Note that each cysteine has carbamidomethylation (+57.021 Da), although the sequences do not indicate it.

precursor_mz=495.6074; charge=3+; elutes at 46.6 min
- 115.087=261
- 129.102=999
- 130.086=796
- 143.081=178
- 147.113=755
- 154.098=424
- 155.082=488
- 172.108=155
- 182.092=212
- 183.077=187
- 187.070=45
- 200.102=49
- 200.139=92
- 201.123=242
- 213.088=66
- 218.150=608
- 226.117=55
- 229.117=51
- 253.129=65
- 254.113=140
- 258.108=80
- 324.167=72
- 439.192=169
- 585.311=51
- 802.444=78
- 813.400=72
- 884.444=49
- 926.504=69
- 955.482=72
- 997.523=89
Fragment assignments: y(1) 147.113, y(2) 218.150, y(7) 802.444, b(2) 200.102, y(1)-H2O 129.102, y(1)-NH3 130.086, y(2)-H2O 200.139, y(2)-NH3 201.123, b(2)-H2O 182.092, b(2)-NH3 183.077, b(3)-H2O 253.129, b(3)-NH3 254.113, b(4)-H2O 324.167, b(5)-H2O 439.192, a(2) 172.108, int(AA-CO) 115.087, int(AA) 143.081, int(AD) 187.070, int(DL) 229.117, int(AAD) 258.108
Top candidate: QAAADLIDREAIAK
Confidence: 90%
Could also be: none close
Modifications: none | Elemental formula: C63H109N19O22 | Calculated mass: 1483.7995 Da | Precursor mass error: +0.6 ppm | Intensity explained: 78% | Bond coverage: 4 of 13 | Order not fixed by the main ion series: Q1-A2, A3-I7, D8-I12

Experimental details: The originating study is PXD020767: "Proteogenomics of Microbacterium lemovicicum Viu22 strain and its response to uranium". Sample from Microbacterium sp. LEw-1055. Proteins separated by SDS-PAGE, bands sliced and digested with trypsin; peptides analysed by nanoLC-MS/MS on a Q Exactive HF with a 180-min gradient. Experimental condition: strain: Viu22. Digested with trypsin. Instrument for these spectra: Q Exactive HF.